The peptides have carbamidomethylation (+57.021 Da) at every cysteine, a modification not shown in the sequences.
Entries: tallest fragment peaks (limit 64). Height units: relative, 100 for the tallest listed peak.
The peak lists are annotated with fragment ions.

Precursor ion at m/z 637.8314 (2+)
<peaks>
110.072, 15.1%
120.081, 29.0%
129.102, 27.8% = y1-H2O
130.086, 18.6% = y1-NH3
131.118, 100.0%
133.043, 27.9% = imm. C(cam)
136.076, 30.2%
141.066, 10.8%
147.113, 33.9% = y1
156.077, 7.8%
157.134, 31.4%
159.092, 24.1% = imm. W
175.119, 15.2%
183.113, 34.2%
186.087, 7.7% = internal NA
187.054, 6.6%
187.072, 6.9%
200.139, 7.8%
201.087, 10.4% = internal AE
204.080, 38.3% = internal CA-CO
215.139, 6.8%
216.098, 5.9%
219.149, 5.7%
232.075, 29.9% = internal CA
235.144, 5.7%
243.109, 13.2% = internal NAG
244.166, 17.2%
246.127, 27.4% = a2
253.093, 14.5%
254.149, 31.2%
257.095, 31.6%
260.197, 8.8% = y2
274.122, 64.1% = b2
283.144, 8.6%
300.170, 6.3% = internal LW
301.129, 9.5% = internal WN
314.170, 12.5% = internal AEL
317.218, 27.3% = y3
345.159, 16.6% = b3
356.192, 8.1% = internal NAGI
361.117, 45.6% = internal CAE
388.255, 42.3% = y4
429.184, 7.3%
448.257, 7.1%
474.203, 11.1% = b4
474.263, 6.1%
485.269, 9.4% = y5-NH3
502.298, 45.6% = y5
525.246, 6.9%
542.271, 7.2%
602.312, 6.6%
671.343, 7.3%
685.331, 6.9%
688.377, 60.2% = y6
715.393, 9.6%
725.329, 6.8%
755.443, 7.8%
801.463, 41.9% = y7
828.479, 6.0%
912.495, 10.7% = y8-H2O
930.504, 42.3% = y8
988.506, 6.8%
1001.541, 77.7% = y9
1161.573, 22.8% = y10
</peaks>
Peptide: ICAELWNAGIK (0.99)
Precursor mass error: -0.5 ppm
Backbone bonds with an ion: 10 of 10
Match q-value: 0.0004
Observed mass: 1273.648 Da
Order not shown by the fragments: none

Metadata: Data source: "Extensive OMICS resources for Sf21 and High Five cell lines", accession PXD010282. The study's record names Spodoptera frugiperda and Trichoplusia ni. Digestion was done with trypsin. Note that fragments of known charge are reported as if singly charged.